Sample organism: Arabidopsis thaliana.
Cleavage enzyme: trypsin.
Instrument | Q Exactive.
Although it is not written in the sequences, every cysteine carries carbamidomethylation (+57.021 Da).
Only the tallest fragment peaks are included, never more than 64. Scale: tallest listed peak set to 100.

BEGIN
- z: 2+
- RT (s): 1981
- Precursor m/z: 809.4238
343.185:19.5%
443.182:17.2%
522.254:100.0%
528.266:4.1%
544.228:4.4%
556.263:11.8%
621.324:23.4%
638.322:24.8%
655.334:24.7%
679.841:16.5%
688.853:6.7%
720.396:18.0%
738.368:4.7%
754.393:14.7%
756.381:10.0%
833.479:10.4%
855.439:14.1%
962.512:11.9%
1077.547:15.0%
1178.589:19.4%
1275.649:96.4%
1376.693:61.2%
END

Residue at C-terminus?
K = lysine.

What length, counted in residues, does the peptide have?
It contains 14 residues.

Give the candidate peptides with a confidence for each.
  IQTPTDEIVVPYDK: 99%

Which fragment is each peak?
y4 522.254
internal-PTDEI 556.263
y5 621.324
y11²⁺ 638.322
internal-PTDEIV 655.334
y12-H2O²⁺ 679.841
y12²⁺ 688.853
y6 720.396
y7 833.479
y8 962.512
y9 1077.547
y10 1178.589
y11 1275.649
y12 1376.693